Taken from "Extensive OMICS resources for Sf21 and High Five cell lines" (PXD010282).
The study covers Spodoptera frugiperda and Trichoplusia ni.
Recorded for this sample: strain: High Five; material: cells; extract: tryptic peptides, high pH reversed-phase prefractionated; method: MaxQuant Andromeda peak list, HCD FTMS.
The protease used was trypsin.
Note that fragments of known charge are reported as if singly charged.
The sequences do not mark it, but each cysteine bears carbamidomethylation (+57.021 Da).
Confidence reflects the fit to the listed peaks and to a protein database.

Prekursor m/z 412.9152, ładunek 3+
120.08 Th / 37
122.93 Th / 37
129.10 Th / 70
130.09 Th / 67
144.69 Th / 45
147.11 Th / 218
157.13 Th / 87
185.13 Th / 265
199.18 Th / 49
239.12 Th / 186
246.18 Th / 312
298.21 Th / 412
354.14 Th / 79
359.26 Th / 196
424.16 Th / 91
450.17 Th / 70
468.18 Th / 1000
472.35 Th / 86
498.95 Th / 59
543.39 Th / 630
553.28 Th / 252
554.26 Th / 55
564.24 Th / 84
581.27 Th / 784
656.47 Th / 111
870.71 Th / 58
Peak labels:
* 147.11 = y1
* 246.18 = y2
* 359.26 = y3
* 472.35 = y4
* 543.39 = y5
* 656.47 = y6
* 239.12 = b2
* 354.14 = b3
* 468.18 = b4
* 581.27 = b5
* 129.10 = y1-H2O
* 130.09 = y1-NH3
* 450.17 = b4-H2O
* 564.24 = b5-NH3
* 553.28 = a5
* 157.13 = int. LA-CO
* 185.13 = int. LA
* 298.21 = int. ILA
Sequence: HTDNILAIIVK - 99%
Mods: none | Formula: C56H97N15O16 | Monoisotopic mass: 1235.7238 Da | Explained intensity: 92% | Cleavages seen: 9 of 10 | Measured neutral mass: 1235.724 Da | Order not shown by the fragments: H1-T2